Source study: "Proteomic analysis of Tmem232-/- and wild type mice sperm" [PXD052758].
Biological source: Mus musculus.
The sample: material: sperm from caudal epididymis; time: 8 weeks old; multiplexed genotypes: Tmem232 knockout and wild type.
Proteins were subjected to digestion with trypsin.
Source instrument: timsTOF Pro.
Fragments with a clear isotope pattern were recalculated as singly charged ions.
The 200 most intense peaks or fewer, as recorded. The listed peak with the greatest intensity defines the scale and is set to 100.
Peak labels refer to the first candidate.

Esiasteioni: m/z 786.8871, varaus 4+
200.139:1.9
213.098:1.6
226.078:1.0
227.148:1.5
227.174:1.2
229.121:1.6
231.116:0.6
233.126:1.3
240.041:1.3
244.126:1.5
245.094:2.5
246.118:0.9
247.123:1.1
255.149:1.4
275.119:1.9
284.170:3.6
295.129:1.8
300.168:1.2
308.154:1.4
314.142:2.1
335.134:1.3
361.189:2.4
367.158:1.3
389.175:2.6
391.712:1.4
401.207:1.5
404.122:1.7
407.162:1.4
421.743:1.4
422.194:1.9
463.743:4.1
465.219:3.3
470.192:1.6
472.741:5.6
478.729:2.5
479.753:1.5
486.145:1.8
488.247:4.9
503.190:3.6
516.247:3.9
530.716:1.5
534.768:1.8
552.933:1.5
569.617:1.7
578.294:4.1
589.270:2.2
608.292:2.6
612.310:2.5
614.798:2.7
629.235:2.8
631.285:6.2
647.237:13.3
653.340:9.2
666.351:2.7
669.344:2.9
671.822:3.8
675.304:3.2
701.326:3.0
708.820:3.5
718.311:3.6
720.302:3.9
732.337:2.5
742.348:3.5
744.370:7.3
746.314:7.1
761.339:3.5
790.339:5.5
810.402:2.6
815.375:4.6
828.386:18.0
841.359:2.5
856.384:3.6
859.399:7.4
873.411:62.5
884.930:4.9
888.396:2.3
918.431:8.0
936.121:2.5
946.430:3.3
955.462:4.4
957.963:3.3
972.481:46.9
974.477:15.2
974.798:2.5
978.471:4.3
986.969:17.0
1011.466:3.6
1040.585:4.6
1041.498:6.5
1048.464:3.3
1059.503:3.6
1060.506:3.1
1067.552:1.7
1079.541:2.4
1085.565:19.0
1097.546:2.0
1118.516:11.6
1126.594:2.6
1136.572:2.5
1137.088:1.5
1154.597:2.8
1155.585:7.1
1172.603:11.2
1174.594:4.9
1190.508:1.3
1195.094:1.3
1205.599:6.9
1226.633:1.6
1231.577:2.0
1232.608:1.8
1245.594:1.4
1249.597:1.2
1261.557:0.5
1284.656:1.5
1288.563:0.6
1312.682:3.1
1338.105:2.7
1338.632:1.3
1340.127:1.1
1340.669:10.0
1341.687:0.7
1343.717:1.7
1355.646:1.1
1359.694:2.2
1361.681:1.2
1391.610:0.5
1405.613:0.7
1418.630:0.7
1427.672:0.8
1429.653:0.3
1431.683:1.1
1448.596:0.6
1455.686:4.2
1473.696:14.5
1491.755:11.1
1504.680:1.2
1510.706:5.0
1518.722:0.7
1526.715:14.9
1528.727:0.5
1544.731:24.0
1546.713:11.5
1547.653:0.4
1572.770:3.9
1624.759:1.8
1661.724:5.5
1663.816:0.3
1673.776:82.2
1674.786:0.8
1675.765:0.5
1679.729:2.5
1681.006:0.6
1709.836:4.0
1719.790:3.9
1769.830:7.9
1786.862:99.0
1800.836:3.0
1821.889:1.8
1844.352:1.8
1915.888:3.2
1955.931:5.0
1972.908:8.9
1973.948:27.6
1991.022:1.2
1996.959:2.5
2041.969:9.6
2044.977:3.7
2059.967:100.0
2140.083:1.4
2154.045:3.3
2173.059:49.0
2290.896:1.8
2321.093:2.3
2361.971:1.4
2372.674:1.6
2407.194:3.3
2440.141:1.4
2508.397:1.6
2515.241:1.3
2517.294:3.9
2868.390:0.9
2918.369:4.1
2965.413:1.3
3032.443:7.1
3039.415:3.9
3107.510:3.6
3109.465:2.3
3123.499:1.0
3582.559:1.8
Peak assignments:
- y2 +HK, 284.170
- y5 +EFD, 675.304
- y6 +D, 790.339
- y7 +K, 918.431
- y9 +AE, 1118.516
- y10 +L, 1231.577
- y12 +NQ, 1473.696
- y13 +A, 1544.731
- y14 +E, 1673.776
- y15 +L, 1786.862
- y16²⁺ +W, 986.969
- y17 +S, 2059.967
- y18 +L, 2173.059
- y19²⁺ +V, 1136.572
- y21 +NE, 2515.241
- y22²⁺ +C(cam), 1338.105
- y24 +DK, 2918.369
- b2 +IL, 227.174
- b6, 744.370
- b7 +E, 873.411
- b8 +V, 972.481
- b9 +L, 1085.565
- b10 +S, 1172.603
- y11-NH3²⁺, 671.822
- y12-H2O, 1455.686
- y13-H2O, 1526.715
- y14-H2O²⁺, 828.386
- y15-NH3, 1769.830
- y16-NH3, 1955.931
- y16-NH3²⁺, 978.471
- y17-H2O, 2041.969
- y21-NH3²⁺, 1249.597
- b5-H2O, 612.310
- b7-NH3, 856.384
- b8-NH3, 955.462
- b9-H2O, 1067.552
- b9-NH3²⁺, 534.768
- b10-H2O, 1154.597
- b10-NH3, 1155.585
- b10-NH3²⁺, 578.294
- b11-H2O, 1340.669
- b15-NH3²⁺, 884.930
- precursor²⁺, 1572.770
- internal WL, 300.168
- internal C(cam)NE, 404.122
- internal C(cam)NEV, 503.190
- internal SWLE, 516.247
- y14 iso1, 1674.786
Ranking:
- ILDKC(cam)NEVLSWLEANQLAEKDEFDHK | very strong, 99%
Formula: C138H214N36O46S
Monoisotopic mass: 3143.5234 Da
Mass error: -1.3 ppm
Explained intensity: 63%
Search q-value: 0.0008
Stretches of unproven order: D3-K4, N15-Q16, A18-E19, E22-D24, H25-K26